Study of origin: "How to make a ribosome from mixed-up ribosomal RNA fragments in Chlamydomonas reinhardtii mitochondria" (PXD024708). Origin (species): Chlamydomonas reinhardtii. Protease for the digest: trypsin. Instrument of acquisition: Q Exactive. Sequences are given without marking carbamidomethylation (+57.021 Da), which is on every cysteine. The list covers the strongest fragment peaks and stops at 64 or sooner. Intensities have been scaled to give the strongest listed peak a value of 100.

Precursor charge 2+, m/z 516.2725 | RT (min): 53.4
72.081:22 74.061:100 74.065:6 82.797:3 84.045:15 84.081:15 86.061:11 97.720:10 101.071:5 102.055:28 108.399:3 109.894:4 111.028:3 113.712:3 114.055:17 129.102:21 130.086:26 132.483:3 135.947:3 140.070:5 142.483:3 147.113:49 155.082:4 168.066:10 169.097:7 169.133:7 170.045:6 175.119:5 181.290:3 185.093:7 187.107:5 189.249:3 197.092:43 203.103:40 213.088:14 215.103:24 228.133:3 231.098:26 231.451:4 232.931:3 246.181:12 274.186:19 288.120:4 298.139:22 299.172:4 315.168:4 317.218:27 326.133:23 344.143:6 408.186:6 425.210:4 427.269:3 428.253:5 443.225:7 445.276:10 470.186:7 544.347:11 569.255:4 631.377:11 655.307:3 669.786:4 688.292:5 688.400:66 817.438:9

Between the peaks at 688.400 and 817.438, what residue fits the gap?
Observed difference: 129.038. Matching residue: glutamate (E). Residue mass: 129.043.

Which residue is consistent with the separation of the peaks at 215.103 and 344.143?
The separation is 129.040, consistent with glutamate (E) at residue mass 129.043.

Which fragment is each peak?
* 147.11 = y1 +K
* 246.18 = y2 +V
* 317.22 = y3 +A
* 445.28 = y4 +Q
* 544.35 = y5 +V
* 631.38 = y6 +S
* 688.40 = y7 +G
* 817.44 = y8 +E
* 114.06 = b1 +[+42.0106]-A
* 215.10 = b2 +T
* 344.14 = b3 +E
* 129.10 = y1-18
* 130.09 = y1-17
* 427.27 = y4-18
* 428.25 = y4-17
* 197.09 = b2-18
* 326.13 = b3-18
* 470.19 = b5-18
* 569.26 = b6-18
* 86.06 = a1
* 187.11 = a2
* 203.10 = int. TE-28
* 213.09 = int. TE-18
* 228.13 = int. VQ
* 231.10 = int. TE
* 288.12 = int. TEG
* 299.17 = int. VQA
* 315.17 = int. SVQ
* 72.08 = imm V
* 74.06 = imm T
* 84.05 = imm E-18
* 84.08 = imm K-17
* 101.07 = imm Q
* 102.06 = imm E

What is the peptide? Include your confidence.
[+42.0106]-ATEGSVQAVK
Match confidence: 99%
Next best: none

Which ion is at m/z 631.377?
m/z 631.377, ion y6, the last 6 residues (SVQAVK), charge 1+.

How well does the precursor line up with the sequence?
The error is +0.9 ppm relative to the theoretical m/z of 516.2720.

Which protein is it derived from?
Large ribosomal subunit protein uL30m (CHLRE_05g234659v5, A0A2K3DSP9), residues 2 to 11.